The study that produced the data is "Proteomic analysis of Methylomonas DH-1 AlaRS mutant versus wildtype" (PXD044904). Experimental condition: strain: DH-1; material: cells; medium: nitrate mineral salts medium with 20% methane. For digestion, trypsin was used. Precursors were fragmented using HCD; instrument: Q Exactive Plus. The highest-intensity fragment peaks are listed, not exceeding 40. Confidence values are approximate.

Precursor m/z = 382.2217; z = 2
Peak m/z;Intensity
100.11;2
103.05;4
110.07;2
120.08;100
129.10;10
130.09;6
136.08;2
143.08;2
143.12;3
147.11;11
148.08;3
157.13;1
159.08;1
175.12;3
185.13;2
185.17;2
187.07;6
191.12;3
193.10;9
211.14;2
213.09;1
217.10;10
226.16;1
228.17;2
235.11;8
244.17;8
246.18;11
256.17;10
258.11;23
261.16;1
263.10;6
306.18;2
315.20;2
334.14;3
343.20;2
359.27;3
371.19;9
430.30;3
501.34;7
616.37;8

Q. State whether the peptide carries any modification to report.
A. No reportable modification.

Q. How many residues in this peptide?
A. Peptide length = 7 residues.

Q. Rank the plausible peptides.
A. FDAALVK (prob. 99%)

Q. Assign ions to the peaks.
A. 120.08 -> imm(F) | 129.10 -> y1-H2O | 130.09 -> y1-NH3 | 143.08 -> internal AA | 147.11 -> y1 | 157.13 -> internal AL-CO | 159.08 -> internal DA-CO | 185.13 -> internal AL | 187.07 -> internal DA | 228.17 -> y2-H2O | 235.11 -> a2 | 246.18 -> y2 | 256.17 -> internal AAL | 258.11 -> internal DAA | 263.10 -> b2 | 334.14 -> b3 | 359.27 -> y3 | 371.19 -> internal DAAL | 430.30 -> y4 | 501.34 -> y5 | 616.37 -> y6

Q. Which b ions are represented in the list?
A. b2 and b3.

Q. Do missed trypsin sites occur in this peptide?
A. No missed sites.

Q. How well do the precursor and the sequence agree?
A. Theory gives m/z 382.2211; the error is then +1.6 ppm.

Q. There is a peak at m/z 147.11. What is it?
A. m/z 147.11 corresponds to y1, i.e. the last residue (K), charge 1+.